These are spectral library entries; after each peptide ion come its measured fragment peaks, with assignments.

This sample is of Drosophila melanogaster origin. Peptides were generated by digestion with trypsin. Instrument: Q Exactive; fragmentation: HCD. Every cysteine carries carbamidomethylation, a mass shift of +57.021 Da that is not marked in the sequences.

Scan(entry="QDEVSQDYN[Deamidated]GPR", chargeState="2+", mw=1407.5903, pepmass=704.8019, mz=[100.337, 101.071, 102.055, 110.904, 126.188, 129.102, 130.086, 147.113, 175.118, 181.061, 183.112, 188.103, 198.086, 216.096, 226.082, 227.065, 228.004, 244.092, 254.149, 255.146, 272.209, 278.152, 278.857, 280.149, 282.144, 283.888, 312.167, 329.193, 338.096, 355.123, 356.108, 367.180, 373.134, 398.207, 408.192, 409.187, 424.202, 426.198, 427.193, 428.202, 444.217, 495.242, 553.339, 607.282, 687.333, 722.304, 937.396, 1260.986], ab=[52, 74, 72, 43, 60, 196, 72, 247, 144, 106, 113, 80, 171, 102, 176, 134, 82, 159, 87, 66, 47, 123, 45, 87, 177, 46, 124, 1000, 52, 150, 92, 70, 156, 70, 239, 176, 81, 207, 176, 112, 92, 84, 55, 246, 126, 66, 199, 57], assignment=["", "a1", "imm(E)", "", "", "", "", "", "y1", "", "", "", "", "a2", "b2-H2O", "b2-NH3", "", "b2", "", "y2-NH3", "", "", "", "", "", "", "y3-NH3", "y3", "", "b3-H2O", "b3-NH3", "", "b3", "", "", "", "", "", "y4-NH3", "", "y4", "", "", "y5", "", "y6", "y8", ""])
Probability correct: 99%

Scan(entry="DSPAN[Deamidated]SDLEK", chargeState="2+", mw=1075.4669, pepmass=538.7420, mz=[102.055, 110.071, 110.908, 115.050, 129.102, 130.050, 130.086, 136.065, 136.076, 141.102, 144.863, 147.113, 156.991, 157.061, 158.093, 169.097, 175.071, 175.119, 185.055, 194.901, 201.124, 203.066, 208.117, 219.089, 228.565, 229.119, 240.133, 243.132, 252.367, 254.113, 258.144, 276.155, 282.107, 284.123, 292.535, 300.058, 301.060, 302.058, 303.748, 316.148, 318.094, 389.129, 389.239, 431.180, 437.712, 486.185, 504.267, 571.270, 591.297, 627.281, 654.690, 689.304, 703.893, 706.326, 777.366, 874.409], ab=[260, 256, 97, 172, 472, 471, 473, 105, 659, 848, 98, 558, 81, 244, 131, 325, 985, 290, 115, 87, 100, 230, 83, 93, 130, 115, 143, 101, 101, 206, 298, 347, 144, 136, 94, 106, 164, 83, 118, 103, 537, 142, 435, 163, 166, 217, 127, 176, 538, 93, 101, 115, 112, 884, 1000, 169], assignment=["imm(E)", "", "", "", "y1-H2O", "", "y1-NH3", "", "", "int(PA-CO)", "", "y1", "", "", "", "int(PA)", "a2", "", "b2-H2O", "", "int(DL-CO)", "b2", "", "", "", "int(DL)", "", "int(LE)", "", "", "y2-H2O", "y2", "b3-H2O", "int(PAN[Deamidated])", "", "", "", "", "", "int(SDL)", "int(N[Deamidated]SD)", "int(AN[Deamidated]SD)", "y3", "int(N[Deamidated]SDL)", "y8^2", "b5", "y4", "", "y5", "", "", "y6-NH3", "", "y6", "y7", "y8"])
Probability correct: 99%

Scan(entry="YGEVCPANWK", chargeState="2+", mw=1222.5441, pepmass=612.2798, mz=[101.071, 102.055, 110.071, 117.102, 119.049, 120.081, 129.066, 129.102, 130.050, 130.086, 133.043, 136.076, 141.066, 141.102, 145.097, 147.113, 148.076, 155.081, 156.077, 158.092, 159.076, 159.092, 169.097, 173.092, 173.128, 175.119, 177.102, 183.113, 185.165, 187.071, 187.090, 187.108, 187.144, 193.097, 197.128, 201.087, 201.123, 205.097, 207.113, 211.108, 213.160, 215.084, 215.106, 215.139, 221.092, 225.123, 227.115, 228.135, 229.116, 232.111, 234.146, 235.107, 240.134, 243.133, 245.076, 247.108, 260.107, 268.165, 273.135, 283.140, 284.197, 286.140, 288.203, 296.162, 301.130, 316.115, 322.139, 328.186, 329.129, 333.192, 337.158, 338.144, 344.143, 345.215, 350.134, 351.133, 355.170, 387.194, 398.151, 415.182, 426.144, 430.208, 441.224, 443.168, 447.237, 452.193, 454.241, 460.242, 469.221, 518.275, 567.329, 598.300, 615.326, 632.301, 758.334, 775.352, 779.361, 874.428, 876.416, 964.509], ab=[56, 180, 82, 28, 77, 141, 37, 105, 24, 56, 163, 1000, 31, 42, 30, 99, 63, 38, 186, 31, 40, 93, 74, 56, 102, 109, 56, 84, 113, 95, 37, 36, 24, 116, 87, 70, 88, 32, 136, 33, 138, 36, 31, 277, 337, 38, 102, 86, 28, 184, 28, 92, 26, 61, 51, 27, 54, 24, 51, 194, 55, 50, 53, 26, 25, 71, 39, 39, 67, 95, 38, 47, 41, 32, 166, 26, 49, 26, 25, 40, 27, 51, 65, 54, 110, 31, 53, 43, 38, 44, 27, 40, 248, 25, 48, 64, 34, 25, 31, 49], assignment=["", "imm(E)", "", "", "", "", "", "y1-H2O", "", "y1-NH3", "imm(C(cam))", "imm(Y)", "", "", "", "y1", "", "", "", "", "", "imm(W)", "", "", "", "", "", "", "", "", "", "", "", "a2", "", "", "", "", "", "", "", "", "", "", "b2", "", "", "", "", "", "", "", "", "", "", "", "", "", "", "int(PAN)", "", "int(GEV)", "", "", "", "", "a3", "", "int(CPA)", "y2", "", "", "", "", "b3", "", "", "", "", "", "", "y3-NH3", "", "int(CPAN)", "y3", "", "", "", "int(PANW)", "y4", "", "y5-NH3", "y5", "", "y6-NH3", "y6", "", "y7", "", ""])
Probability correct: 99%

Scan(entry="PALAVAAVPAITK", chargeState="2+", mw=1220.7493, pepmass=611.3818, mz=[102.055, 110.072, 112.275, 115.087, 118.223, 120.081, 124.076, 127.086, 129.102, 130.086, 133.311, 136.076, 141.102, 143.118, 147.113, 156.148, 157.133, 158.092, 169.097, 171.113, 173.129, 174.161, 175.071, 175.089, 175.119, 175.159, 185.129, 185.165, 186.125, 187.108, 199.180, 201.124, 203.066, 206.092, 225.158, 227.174, 229.270, 230.151, 235.144, 239.094, 240.134, 242.150, 242.640, 248.160, 254.185, 256.128, 258.146, 261.158, 268.166, 270.145, 282.181, 284.123, 285.008, 286.010, 287.009, 298.213, 302.138, 303.768, 311.170, 313.187, 315.205, 321.155, 325.224, 331.124, 339.202, 347.225, 353.219, 355.070, 361.244, 365.219, 383.228, 426.267, 452.288, 492.244, 497.313, 508.296, 523.319, 529.335, 569.359, 574.353, 579.325, 594.364, 628.404, 661.761, 675.410, 694.347, 699.443, 770.479, 790.435, 809.387, 810.373, 922.458, 935.485, 953.488], ab=[51, 55, 33, 41, 34, 96, 46, 54, 259, 87, 29, 295, 395, 384, 81, 36, 63, 51, 1000, 255, 65, 66, 74, 49, 130, 35, 107, 84, 48, 58, 103, 85, 111, 43, 34, 80, 51, 42, 84, 74, 75, 174, 34, 118, 87, 55, 41, 42, 72, 34, 497, 127, 66, 89, 36, 49, 37, 59, 54, 136, 44, 64, 91, 38, 62, 64, 199, 134, 95, 58, 110, 48, 63, 37, 38, 45, 44, 516, 47, 56, 268, 55, 47, 37, 75, 155, 44, 80, 62, 196, 55, 211, 36, 96], assignment=["", "", "", "", "", "", "", "", "y1-H2O", "y1-NH3", "", "", "a2", "", "y1", "", "", "", "b2", "", "", "", "", "", "", "", "", "", "", "", "", "", "", "", "", "", "", "y2-H2O", "", "", "", "int(AVA)", "", "y2", "a3", "", "", "", "int(AVP)", "", "b3", "", "", "", "", "", "", "", "", "int(AVAA)", "", "", "a4", "", "int(AAVP)", "", "b4", "", "y3", "", "int(PAIT)", "y9-H2O^2", "b5", "", "", "", "b6", "y5", "", "", "", "b7", "y6", "", "", "", "y7", "y8", "", "", "", "", "", ""])
Probability correct: 99%

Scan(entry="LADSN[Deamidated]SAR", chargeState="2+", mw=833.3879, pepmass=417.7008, mz=[101.072, 101.108, 102.055, 110.072, 112.087, 113.072, 114.067, 115.087, 116.071, 129.066, 129.102, 130.050, 130.087, 130.098, 131.082, 136.076, 141.066, 141.102, 142.123, 147.113, 152.107, 157.061, 157.109, 157.134, 158.093, 159.076, 169.134, 173.129, 175.072, 175.119, 185.056, 185.129, 186.123, 187.072, 187.108, 187.144, 195.091, 197.128, 198.125, 201.124, 202.083, 203.066, 204.135, 215.139, 216.135, 225.100, 229.130, 232.141, 234.145, 244.132, 246.156, 254.150, 256.092, 258.145, 261.155, 268.140, 269.124, 272.160, 274.103, 286.151, 287.172, 297.155, 298.151, 300.154, 303.177, 305.182, 315.167, 316.162, 333.188, 343.125, 347.230, 359.167, 365.218, 369.200, 373.131, 373.627, 379.135, 383.229, 388.137, 400.256, 401.178, 402.211, 413.180, 430.208, 431.190, 448.216, 456.230, 517.237, 518.226, 534.263, 535.250, 615.247, 632.269, 633.259, 649.290, 650.281, 656.345, 703.307, 704.299, 721.318], ab=[36, 33, 30, 115, 81, 37, 32, 63, 52, 52, 486, 24, 155, 21, 28, 33, 43, 22, 54, 316, 23, 39, 27, 800, 194, 100, 67, 64, 78, 601, 33, 304, 146, 51, 46, 141, 30, 44, 22, 22, 23, 62, 629, 86, 102, 29, 88, 30, 369, 21, 63, 50, 36, 24, 26, 21, 23, 22, 22, 27, 43, 29, 29, 24, 62, 430, 111, 81, 1000, 24, 49, 36, 26, 21, 26, 25, 23, 55, 23, 129, 24, 70, 38, 49, 87, 226, 46, 49, 45, 50, 524, 21, 49, 42, 44, 352, 23, 36, 24, 269], assignment=["", "", "", "", "imm(R-NH3)", "", "", "", "", "", "", "", "", "", "int(SA-CO)", "", "int(SA-H2O)", "", "", "", "", "", "y1-H2O", "a2", "y1-NH3", "int(SA)", "", "", "int(DS-CO)", "y1", "int(DS-H2O)", "b2", "", "int(AD)", "", "", "", "", "", "", "", "int(DS)", "", "", "", "", "y2-NH3", "", "", "", "y2", "", "int(ADS-H2O)", "", "", "", "", "a3", "int(ADS)", "", "", "", "", "b3", "", "", "", "y3-NH3", "y3", "", "", "", "", "", "", "", "", "", "", "", "", "", "", "y4-H2O", "y4-NH3", "y4", "", "y5-H2O", "y5-NH3", "", "y5", "", "y6-H2O", "", "", "y6", "", "y7-H2O", "", "y7"])
Probability correct: 99%